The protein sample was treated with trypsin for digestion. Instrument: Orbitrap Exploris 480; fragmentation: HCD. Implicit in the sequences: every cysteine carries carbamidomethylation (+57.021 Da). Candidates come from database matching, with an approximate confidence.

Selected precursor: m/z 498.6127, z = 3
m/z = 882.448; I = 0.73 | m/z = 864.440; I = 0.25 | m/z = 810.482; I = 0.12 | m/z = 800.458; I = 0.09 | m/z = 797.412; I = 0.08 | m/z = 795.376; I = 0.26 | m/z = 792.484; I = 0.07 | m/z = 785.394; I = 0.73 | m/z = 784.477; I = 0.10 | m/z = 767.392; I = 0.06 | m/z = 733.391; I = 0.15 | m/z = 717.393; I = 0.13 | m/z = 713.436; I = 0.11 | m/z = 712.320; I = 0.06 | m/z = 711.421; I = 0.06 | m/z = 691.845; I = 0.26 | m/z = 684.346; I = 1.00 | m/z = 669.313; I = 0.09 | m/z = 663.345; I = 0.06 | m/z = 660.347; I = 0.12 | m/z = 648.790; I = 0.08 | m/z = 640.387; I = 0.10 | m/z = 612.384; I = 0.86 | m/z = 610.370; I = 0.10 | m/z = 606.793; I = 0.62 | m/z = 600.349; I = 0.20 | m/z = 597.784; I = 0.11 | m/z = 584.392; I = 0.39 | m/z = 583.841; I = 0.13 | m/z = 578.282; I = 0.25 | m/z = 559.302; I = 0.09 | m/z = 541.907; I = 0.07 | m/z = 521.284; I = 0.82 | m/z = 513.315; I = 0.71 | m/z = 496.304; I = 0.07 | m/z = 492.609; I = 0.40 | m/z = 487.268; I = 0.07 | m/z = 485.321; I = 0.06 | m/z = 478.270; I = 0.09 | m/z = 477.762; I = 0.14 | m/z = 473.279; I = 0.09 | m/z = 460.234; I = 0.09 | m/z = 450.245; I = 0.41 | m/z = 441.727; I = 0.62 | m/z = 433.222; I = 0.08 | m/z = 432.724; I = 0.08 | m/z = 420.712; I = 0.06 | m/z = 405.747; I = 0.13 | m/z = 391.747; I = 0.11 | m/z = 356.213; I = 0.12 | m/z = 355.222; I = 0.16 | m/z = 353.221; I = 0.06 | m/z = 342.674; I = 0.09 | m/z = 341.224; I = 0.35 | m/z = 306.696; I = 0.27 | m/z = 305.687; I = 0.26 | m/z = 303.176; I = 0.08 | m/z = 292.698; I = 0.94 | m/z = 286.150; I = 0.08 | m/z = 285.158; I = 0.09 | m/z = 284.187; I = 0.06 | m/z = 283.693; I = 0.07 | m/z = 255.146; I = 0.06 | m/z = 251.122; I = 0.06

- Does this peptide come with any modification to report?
  None.

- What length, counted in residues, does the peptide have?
  A total of 12 residues.

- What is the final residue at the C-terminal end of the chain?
  Arginine (R)

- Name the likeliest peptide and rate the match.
  RKVEVPTYAFQR
Conf.: 99%

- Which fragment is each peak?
  - y_2-NH3, 286.150
- y_2, 303.176
- b_5 2+, 306.696
- y_5 2+, 342.674
- b_6 2+, 355.222
- b_7 2+, 405.747
- y_7-H2O 2+, 432.724
- y_3-NH3, 433.222
- y_7 2+, 441.727
- y_3, 450.245
- b_8-H2O 2+, 478.270
- a_4, 485.321
- precursor-H2O 3+, 492.609
- b_4, 513.315
- y_4, 521.284
- a_5, 584.392
- b_5, 612.384
- y_5, 684.346
- y_6-H2O, 767.392
- y_6, 785.394
- b_7, 810.482
- y_7-H2O, 864.440
- y_7, 882.448
Likely interfering peptide: IGIGPSSSHTVGPMR, 3+, precursor 499.26. Ions: y_4 460.234, y_5 559.302, y_6 660.347, y_7 797.412